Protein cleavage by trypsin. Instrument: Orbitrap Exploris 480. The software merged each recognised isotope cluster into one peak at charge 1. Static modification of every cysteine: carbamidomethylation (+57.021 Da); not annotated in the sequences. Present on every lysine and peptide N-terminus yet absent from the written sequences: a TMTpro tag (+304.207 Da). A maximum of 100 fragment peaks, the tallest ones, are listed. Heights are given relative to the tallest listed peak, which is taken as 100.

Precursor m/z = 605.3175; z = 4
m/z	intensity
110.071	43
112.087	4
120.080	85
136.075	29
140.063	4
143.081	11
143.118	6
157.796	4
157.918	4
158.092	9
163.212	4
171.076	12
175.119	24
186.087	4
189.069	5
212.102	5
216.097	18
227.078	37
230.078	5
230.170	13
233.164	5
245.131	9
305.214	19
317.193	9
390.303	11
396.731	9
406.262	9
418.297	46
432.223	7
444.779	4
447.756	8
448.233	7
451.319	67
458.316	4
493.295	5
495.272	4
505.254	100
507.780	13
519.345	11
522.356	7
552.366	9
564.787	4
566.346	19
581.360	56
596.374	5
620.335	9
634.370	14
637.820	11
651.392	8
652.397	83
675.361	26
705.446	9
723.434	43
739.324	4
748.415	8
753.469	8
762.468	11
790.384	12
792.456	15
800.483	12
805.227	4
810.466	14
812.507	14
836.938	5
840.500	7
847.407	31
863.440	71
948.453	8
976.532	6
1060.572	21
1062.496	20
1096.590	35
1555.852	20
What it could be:
* IYAASTNAFINTGDGLGMAAR (prob. 0.99)
Molecular formula: C99[13C]7H169N27[15N]2O33S; Monoisotopic mass: 2417.2334 Da; Cleavages seen: 15 of 20; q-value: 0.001; Precursor neutral mass: 2417.241 Da; Order not fixed by the main ion series: T6-A8, F9-I10, G15-L16
Fragment annotation: 112.087 = immonium R-NH3; 120.080 = immonium F; 136.075 = immonium Y; 143.081 = internal AA; 158.092 = y1-NH3; 175.119 = y1; 186.087 = internal NA; 189.069 = internal GM; 216.097 = internal TN; 230.078 = internal GDG; 305.214 = tag ion; 317.193 = y3; 390.303 = a1; 418.297 = b1; 448.233 = y4; 505.254 = y5; 581.360 = b2; 652.397 = b3; 675.361 = y7; 723.434 = b4; 790.384 = y8; 792.456 = b5-H2O; 810.466 = b5; 847.407 = y9; 948.453 = y10; 1062.496 = y11; 1096.590 = b8